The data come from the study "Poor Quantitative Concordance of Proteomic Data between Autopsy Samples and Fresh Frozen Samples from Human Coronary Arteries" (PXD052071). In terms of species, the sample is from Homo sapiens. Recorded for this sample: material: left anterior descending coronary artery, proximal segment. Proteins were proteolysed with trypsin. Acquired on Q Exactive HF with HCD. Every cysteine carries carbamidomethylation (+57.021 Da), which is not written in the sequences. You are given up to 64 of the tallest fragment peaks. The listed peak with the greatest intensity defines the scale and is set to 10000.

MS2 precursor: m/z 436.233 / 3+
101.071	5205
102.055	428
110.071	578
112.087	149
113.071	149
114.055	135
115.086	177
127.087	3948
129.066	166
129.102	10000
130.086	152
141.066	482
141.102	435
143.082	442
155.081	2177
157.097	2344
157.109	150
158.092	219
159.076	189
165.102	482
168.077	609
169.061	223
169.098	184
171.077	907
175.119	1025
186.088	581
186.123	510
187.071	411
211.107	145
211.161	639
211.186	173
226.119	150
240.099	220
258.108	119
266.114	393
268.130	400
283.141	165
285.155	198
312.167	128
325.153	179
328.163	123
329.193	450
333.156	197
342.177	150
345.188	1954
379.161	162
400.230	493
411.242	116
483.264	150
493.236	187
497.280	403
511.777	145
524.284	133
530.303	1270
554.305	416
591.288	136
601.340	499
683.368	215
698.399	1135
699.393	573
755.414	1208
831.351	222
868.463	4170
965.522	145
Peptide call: AGQPPTAAAAAQPR
Estimated probability: 0.90
Next best: none found
Modifications: none; Theoretical neutral mass: 1305.6789 Da; Share of listed intensity explained: 18%; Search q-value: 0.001; Protein: A disintegrin and metalloproteinase with thrombospondin motifs 5 (ADAMTS5, Q9UNA0); Residues: 31-44; Taxon: Homo sapiens; Measured neutral mass: 1305.677 Da; Order taken from the database: A1-G2, Q3-T6, Q12-P13
Marked peaks:
a2 101.071
imm. R-NH3 112.087
b2 129.066
y1-H2O 157.109
y1-NH3 158.092
y1 175.119
b3-NH3 240.099
y3 400.230
y8 755.414